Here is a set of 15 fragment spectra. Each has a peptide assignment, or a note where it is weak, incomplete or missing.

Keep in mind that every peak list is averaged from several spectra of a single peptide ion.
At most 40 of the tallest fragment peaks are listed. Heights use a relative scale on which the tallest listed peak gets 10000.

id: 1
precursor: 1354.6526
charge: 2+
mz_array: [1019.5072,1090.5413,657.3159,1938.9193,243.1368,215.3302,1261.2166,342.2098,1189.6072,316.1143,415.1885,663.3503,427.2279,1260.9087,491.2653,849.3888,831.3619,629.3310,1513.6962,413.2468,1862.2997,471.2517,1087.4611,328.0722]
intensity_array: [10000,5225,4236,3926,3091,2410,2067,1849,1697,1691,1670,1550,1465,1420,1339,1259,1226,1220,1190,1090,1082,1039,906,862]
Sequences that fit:
1) IEVAEDLPLTDC(cam)YVAPC(cam)VTAC(cam)AIK (0.90)
Peak assignments: 243.1368 -> b2, 316.1143 -> int. AED, 342.2098 -> b3, 413.2468 -> b4, 415.1885 -> int. VAED, 491.2653 -> y4, 657.3159 -> b6, 663.3503 -> y6, 1019.5072 -> y9, 1090.5413 -> y10, 1189.6072 -> y11, 1938.9193 -> y17

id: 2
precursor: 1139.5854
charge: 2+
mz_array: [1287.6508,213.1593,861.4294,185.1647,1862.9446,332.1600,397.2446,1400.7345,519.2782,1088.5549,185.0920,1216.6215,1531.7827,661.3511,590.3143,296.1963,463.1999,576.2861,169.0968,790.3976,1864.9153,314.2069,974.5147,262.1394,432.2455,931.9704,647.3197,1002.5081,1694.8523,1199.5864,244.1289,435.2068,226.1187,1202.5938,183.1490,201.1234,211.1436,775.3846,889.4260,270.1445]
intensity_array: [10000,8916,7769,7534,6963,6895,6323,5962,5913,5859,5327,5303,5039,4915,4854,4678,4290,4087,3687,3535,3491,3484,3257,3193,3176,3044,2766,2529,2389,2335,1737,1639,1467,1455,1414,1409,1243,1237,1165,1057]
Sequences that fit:
1) IVTTPAYMLAQN(deam)IAEAASGIDK (0.85)
2) IVTTPAYMLAQ(deam)NIAEAASGIDK (0.05)
Peak assignments (top candidate): 169.0968 -> int. PA, 185.1647 -> a2, 201.1234 -> int. VT, 213.1593 -> b2, 244.1289 -> y2-H2O, 262.1394 -> y2, 270.1445 -> int. TPA, 296.1963 -> b3-H2O, 314.2069 -> b3, 332.1600 -> int. PAY, 397.2446 -> b4-H2O, 432.2455 -> y4, 463.1999 -> int. PAYM, 519.2782 -> y5, 576.2861 -> int. PAYML, 590.3143 -> y6, 647.3197 -> int. PAYMLA, 661.3511 -> y7, 790.3976 -> y8, 861.4294 -> y9, 974.5147 -> y10, 1199.5864 -> y12-H2O

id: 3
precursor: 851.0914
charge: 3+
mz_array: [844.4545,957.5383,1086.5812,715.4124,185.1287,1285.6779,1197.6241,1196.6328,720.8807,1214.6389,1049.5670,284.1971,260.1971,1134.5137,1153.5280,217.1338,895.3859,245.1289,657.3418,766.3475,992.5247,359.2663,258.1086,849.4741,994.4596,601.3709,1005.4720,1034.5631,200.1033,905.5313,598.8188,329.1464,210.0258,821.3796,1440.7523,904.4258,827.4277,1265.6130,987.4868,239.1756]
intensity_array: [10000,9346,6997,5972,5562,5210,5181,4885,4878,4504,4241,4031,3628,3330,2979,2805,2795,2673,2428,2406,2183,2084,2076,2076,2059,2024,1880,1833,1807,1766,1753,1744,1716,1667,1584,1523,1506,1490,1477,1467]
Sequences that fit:
1) IAVFGSDMTTEIAQ(deam)ELENNQVLK (0.99)
Peak assignments: 185.1287 -> b2, 260.1971 -> y2, 284.1971 -> b3, 359.2663 -> y3, 601.3709 -> y5, 715.4124 -> y6, 827.4277 -> y7-NH3, 844.4545 -> y7, 904.4258 -> b9-H2O, 957.5383 -> y8, 1005.4720 -> b10-H2O, 1086.5812 -> y9, 1197.6241 -> y10-H2O, 1265.6130 -> b12

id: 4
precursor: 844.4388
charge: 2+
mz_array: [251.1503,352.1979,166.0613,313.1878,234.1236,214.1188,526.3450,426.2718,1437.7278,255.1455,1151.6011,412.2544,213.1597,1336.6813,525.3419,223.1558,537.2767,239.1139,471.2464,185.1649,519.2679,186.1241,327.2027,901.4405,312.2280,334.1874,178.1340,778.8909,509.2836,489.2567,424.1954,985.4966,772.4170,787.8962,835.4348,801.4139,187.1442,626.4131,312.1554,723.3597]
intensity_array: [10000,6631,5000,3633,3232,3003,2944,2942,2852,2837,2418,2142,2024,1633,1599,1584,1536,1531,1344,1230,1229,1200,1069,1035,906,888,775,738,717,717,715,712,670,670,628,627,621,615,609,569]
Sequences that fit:
1) IHTGGAPALFAYHPHV (0.99)
Peak assignments: 223.1558 -> a2, 239.1139 -> int. HT, 251.1503 -> b2, 255.1455 -> y2, 334.1874 -> b3-H2O, 352.1979 -> b3, 471.2464 -> y4-H2O, 489.2567 -> y4, 509.2836 -> a6, 519.2679 -> b6-H2O, 537.2767 -> b6, 723.3597 -> y6, 778.8909 -> y15-H2O^2, 787.8962 -> y15^2, 835.4348 -> parent-H2O^2, 1151.6011 -> y10, 1336.6813 -> b13, 1437.7278 -> y14

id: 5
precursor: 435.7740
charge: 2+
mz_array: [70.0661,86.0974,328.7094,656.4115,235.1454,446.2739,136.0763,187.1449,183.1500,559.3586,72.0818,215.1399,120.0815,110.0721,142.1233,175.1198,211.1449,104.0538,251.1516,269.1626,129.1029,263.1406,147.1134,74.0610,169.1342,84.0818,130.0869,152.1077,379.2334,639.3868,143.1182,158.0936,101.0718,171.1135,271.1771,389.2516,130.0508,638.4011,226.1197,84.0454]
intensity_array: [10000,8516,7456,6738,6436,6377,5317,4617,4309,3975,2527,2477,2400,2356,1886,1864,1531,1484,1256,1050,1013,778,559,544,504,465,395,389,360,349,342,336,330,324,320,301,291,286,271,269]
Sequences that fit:
1) ITPLGTLR (0.99)
Peak assignments: 70.0661 -> Imm-P, 74.0610 -> Imm-T, 86.0974 -> Imm-L/I, 143.1182 -> int. LG-CO, 158.0936 -> y1-NH3, 171.1135 -> int. LG, 175.1198 -> y1, 183.1500 -> int. PL-CO, 187.1449 -> a2, 211.1449 -> int. PL, 215.1399 -> b2, 271.1771 -> y2-NH3, 328.7094 -> y6^2, 379.2334 -> y7^2, 389.2516 -> y3, 446.2739 -> y4, 559.3586 -> y5, 638.4011 -> y6-H2O, 639.3868 -> y6-NH3, 656.4115 -> y6

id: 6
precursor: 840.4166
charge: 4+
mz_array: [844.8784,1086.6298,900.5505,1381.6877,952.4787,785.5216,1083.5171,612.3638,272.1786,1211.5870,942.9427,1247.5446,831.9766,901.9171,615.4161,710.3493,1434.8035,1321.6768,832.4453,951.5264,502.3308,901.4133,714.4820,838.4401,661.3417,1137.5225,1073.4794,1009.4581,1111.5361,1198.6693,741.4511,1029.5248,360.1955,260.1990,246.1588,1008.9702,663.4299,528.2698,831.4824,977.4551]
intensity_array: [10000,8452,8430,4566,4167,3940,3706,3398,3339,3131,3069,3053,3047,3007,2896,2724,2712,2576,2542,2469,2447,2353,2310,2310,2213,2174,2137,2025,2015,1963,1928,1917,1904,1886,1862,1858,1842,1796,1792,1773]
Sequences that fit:
1) IVLLHPC(cam)C(cam)HN(deam)PTGADLTN(deam)EQWDAVIEILK (0.90)
Peak assignments: 260.1990 -> y2, 502.3308 -> y4, 615.4161 -> y5, 714.4820 -> y6, 785.5216 -> y7, 900.5505 -> y8, 1086.6298 -> y9

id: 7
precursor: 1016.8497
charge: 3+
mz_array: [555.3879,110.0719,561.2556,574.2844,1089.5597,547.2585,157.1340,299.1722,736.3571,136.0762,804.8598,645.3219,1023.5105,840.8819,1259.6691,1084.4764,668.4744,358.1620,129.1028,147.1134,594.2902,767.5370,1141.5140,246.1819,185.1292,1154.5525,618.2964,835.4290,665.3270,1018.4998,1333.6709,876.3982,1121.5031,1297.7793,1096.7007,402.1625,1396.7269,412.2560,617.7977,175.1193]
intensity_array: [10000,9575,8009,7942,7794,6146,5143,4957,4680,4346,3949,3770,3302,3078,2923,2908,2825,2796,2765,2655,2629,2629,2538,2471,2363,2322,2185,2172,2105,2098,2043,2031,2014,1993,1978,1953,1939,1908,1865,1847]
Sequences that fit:
1) IEDVHAFDGHIVC(cam)DAASN(deam)SEIVLPLVVK (0.90)
Peak assignments: 110.0719 -> Imm-H, 129.1028 -> y1-H2O, 147.1134 -> y1, 246.1819 -> y2, 358.1620 -> b3, 555.3879 -> y5, 561.2556 -> b10^2, 594.2902 -> b5, 617.7977 -> b11^2, 618.2964 -> b11^2 M+1, 665.3270 -> b6, 668.4744 -> y6, 767.5370 -> y7, 804.8598 -> b14^2, 1096.7007 -> y10, 1121.5031 -> b10, 1141.5140 -> b21^2

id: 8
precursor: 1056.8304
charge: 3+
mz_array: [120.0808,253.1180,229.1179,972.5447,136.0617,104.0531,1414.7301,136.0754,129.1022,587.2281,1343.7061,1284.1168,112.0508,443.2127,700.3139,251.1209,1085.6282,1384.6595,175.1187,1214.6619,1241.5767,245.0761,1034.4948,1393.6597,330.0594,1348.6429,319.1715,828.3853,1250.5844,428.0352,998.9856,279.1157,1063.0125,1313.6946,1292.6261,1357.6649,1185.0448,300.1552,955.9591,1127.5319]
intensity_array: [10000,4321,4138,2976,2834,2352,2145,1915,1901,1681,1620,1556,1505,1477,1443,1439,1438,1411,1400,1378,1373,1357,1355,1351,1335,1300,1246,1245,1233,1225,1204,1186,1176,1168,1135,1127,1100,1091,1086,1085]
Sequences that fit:
1) IDVDEGASGAMVGFNVHFHSLASASITAMFS (0.60)
Peak assignments: 104.0531 -> Imm-M, 120.0808 -> Imm-F, 229.1179 -> b2, 245.0761 -> int. DE, 251.1209 -> int. MF-CO, 253.1180 -> y2, 279.1157 -> int. MF, 443.2127 -> b4, 700.3139 -> b7, 1127.5319 -> y21^2, 1241.5767 -> b25-H2O^2, 1250.5844 -> b25^2, 1348.6429 -> b27-H2O^2, 1384.6595 -> b28-NH3^2

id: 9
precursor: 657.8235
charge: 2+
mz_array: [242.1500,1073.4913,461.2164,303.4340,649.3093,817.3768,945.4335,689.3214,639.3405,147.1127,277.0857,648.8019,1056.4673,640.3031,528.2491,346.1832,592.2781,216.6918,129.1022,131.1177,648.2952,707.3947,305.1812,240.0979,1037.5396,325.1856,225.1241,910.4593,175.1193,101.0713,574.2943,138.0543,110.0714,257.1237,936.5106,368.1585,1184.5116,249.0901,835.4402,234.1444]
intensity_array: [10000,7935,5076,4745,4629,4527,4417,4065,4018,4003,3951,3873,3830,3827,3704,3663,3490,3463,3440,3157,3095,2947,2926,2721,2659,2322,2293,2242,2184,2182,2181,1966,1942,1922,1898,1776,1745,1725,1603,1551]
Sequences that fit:
1) IQQQQDIDNGR (0.99)
Peak assignments: 101.0713 -> Imm-Q, 175.1193 -> y1, 225.1241 -> b2-NH3, 242.1500 -> b2, 257.1237 -> int. QQ, 346.1832 -> y3, 461.2164 -> y4, 528.2491 -> y9-H2O^2, 574.2943 -> y5, 592.2781 -> y10-H2O^2, 649.3093 -> parent-NH3^2, 689.3214 -> y6, 817.3768 -> y7, 945.4335 -> y8, 1056.4673 -> y9-NH3, 1073.4913 -> y9

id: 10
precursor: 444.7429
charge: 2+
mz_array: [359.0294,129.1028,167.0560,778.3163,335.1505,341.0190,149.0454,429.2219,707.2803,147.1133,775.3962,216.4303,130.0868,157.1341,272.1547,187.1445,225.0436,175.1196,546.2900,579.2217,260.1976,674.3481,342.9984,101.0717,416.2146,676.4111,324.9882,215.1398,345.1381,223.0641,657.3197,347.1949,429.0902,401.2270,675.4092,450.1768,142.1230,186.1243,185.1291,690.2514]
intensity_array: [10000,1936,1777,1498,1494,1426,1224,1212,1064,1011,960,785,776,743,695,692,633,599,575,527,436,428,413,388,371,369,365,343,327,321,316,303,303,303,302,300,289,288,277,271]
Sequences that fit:
1) ITQAQAEK (0.90)
Peak assignments: 101.0717 -> Imm-Q, 129.1028 -> y1-H2O, 130.0868 -> y1-NH3, 147.1133 -> y1, 187.1445 -> a2, 215.1398 -> b2, 347.1949 -> y3, 546.2900 -> y5, 657.3197 -> y6-NH3, 674.3481 -> y6, 775.3962 -> y7

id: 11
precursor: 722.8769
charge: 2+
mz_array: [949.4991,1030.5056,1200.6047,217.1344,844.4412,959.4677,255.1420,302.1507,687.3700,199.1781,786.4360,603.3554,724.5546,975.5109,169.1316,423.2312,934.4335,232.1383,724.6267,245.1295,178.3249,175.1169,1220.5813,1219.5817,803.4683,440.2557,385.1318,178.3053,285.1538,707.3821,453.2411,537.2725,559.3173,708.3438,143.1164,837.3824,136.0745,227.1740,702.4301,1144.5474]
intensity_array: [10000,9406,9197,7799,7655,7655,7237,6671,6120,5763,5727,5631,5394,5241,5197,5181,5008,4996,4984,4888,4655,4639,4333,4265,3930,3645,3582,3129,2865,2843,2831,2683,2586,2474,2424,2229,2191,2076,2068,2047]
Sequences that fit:
1) IMGLADGEVLVDGR (0.99)
Peak assignments: 175.1169 -> y1, 217.1344 -> a2, 232.1383 -> y2, 245.1295 -> b2, 302.1507 -> b3, 559.3173 -> y5, 844.4412 -> y8, 959.4677 -> y9, 1030.5056 -> y10, 1200.6047 -> y12

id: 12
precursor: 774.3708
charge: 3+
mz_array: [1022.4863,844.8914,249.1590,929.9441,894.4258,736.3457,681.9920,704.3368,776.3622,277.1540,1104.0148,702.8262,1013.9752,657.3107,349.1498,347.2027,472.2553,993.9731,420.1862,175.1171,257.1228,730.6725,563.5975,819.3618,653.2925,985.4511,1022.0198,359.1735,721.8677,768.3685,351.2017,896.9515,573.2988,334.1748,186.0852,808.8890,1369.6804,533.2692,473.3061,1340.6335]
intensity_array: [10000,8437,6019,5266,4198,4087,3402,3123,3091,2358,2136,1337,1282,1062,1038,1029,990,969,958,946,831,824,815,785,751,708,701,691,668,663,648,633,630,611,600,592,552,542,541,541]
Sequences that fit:
1) IYGQ(deam)AVHFVNTRDDMPEATR (0.99)
Peak assignments: 175.1171 -> y1, 249.1590 -> a2, 277.1540 -> b2, 334.1748 -> b3, 347.2027 -> y3, 573.2988 -> y5, 653.2925 -> y11^2, 702.8262 -> y12^2, 704.3368 -> y6, 768.3685 -> parent-H2O^3, 776.3622 -> y13^2, 819.3618 -> y7, 844.8914 -> y14^2, 894.4258 -> y15^2, 929.9441 -> y16^2, 985.4511 -> y17-H2O^2, 1013.9752 -> y18-H2O^2

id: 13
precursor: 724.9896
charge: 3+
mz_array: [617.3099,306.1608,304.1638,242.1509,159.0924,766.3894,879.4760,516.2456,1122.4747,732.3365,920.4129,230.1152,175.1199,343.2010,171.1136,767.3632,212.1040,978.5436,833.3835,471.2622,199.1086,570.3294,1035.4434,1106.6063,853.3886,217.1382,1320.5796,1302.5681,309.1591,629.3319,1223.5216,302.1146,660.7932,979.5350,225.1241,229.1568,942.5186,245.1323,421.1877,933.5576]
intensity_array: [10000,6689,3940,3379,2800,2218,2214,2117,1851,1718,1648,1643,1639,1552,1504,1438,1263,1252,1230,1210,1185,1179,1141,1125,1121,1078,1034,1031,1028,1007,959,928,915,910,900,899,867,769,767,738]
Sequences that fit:
1) IQFDWYPTSDSTDPVDMR (0.99)
Peak assignments: 159.0924 -> Imm-W, 171.1136 -> int. PT-CO, 175.1199 -> y1, 199.1086 -> int. PT, 225.1241 -> b2-NH3, 242.1509 -> b2, 302.1146 -> int. DW, 306.1608 -> y2, 309.1591 -> y5^2, 421.1877 -> y3, 617.3099 -> y5, 660.7932 -> y12^2, 732.3365 -> y6, 833.3835 -> y7, 853.3886 -> b6, 920.4129 -> y8, 1035.4434 -> y9, 1122.4747 -> y10, 1223.5216 -> y11, 1302.5681 -> y12-H2O, 1320.5796 -> y12

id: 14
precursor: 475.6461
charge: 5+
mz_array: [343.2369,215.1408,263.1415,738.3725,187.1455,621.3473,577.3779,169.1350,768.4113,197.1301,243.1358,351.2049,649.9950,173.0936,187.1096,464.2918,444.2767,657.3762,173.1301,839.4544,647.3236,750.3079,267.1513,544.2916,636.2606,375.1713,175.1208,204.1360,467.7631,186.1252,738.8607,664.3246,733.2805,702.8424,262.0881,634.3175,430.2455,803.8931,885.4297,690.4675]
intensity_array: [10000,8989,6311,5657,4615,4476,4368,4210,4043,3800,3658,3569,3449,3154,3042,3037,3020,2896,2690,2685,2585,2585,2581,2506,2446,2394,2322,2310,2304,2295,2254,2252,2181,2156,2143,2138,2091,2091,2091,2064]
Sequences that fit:
1) IEALYDREHTLGHAFFMPVK (0.90)
Peak assignments: 215.1408 -> a2, 243.1358 -> b2, 343.2369 -> y3, 621.3473 -> y5, 634.3175 -> b16^3, 649.9950 -> y16^3, 768.4113 -> y6, 839.4544 -> y7

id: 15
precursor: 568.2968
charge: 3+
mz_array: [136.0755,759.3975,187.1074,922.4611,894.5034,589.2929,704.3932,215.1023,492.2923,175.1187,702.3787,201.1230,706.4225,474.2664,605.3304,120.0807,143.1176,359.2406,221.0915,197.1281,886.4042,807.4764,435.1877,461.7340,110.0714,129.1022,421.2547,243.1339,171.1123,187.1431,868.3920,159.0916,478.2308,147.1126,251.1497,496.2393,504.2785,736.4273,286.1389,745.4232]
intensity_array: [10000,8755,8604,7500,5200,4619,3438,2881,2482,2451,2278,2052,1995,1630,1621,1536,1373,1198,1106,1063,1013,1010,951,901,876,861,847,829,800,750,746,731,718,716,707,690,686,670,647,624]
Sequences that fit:
1) IHASFNN(deam)TIVTITDR (0.50)
2) IHASFN(deam)NTIVTITDR (0.35)
Peak assignments (top candidate): 110.0714 -> Imm-H, 120.0807 -> Imm-F, 175.1187 -> y1, 251.1497 -> b2, 435.1877 -> b8-NH3^2, 504.2785 -> y4, 605.3304 -> y5, 704.3932 -> y6, 868.3920 -> b8-H2O, 886.4042 -> b8

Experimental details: Species sampled: Escherichia coli. Ion dissociation was performed by HCD.